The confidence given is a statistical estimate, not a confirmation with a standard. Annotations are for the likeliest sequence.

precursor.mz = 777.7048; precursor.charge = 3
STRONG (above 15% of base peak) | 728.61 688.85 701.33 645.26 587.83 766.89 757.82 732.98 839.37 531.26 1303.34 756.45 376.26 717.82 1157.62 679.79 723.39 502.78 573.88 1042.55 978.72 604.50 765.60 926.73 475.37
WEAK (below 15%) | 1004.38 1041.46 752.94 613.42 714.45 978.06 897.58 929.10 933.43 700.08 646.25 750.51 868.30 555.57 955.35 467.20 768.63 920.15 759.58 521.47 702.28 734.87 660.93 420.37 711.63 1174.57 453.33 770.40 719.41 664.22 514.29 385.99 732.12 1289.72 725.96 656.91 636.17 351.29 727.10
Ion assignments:
376.26: y1
475.37: y2
604.50: y3
701.33: y4
351.29: y4 2+
868.30: y5
955.35: y6
1042.55: y7
1157.62: y8
664.22: y10 2+
700.08: y11 2+
978.06: y17 2+
514.29: b2
933.43: b7
467.20: b7 2+
1004.38: b8
502.78: b8 2+
531.26: b9 2+
1174.57: b10
587.83: b10 2+
1289.72: b11
645.26: b11 2+
688.85: b12 2+
978.72: b17 2+
770.40: y5-H3PO4
385.99: y5-H3PO4 2+
752.94: y13-H3PO4 2+
723.39: b13-H2O 2+
766.89: b14-H3PO4 2+
920.15: b16-H2O 2+
929.10: b16 2+ or y17-H3PO4 2+
702.28: y4 isotope
Peptide call: [TMT6plex]-M[Oxidation]HGGTGFAGIDSSS[Phospho]PEVK[TMT6plex]
Confidence: good, 90%
Close rivals: [TMT6plex]-M[Oxidation]HGGTGFAGIDSS[Phospho]SPEVK[TMT6plex], speculative, 5%
Modifications: a TMT 6/10/11-plex tag on the N-terminus, oxidation on M1, phosphorylation on S14 and a TMT 6/10/11-plex tag on K18
Formula: C91[13C]8H158N23[15N]2O35PS
Theoretical neutral mass: 2330.1020 Da
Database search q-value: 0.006
Measured neutral mass: 2330.093 Da
Stretches of unproven order: G3-F7

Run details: Sample species: Homo sapiens. The sample: strain: HEK293T; material: cells; extract: phosphopeptide enrichment (Fe-NTA); fraction: 6. Peptides were generated by digestion with trypsin. Instrument: Orbitrap Fusion Lumos; fragmentation: CID. Fragment m/z values are accurate only to about 0.5.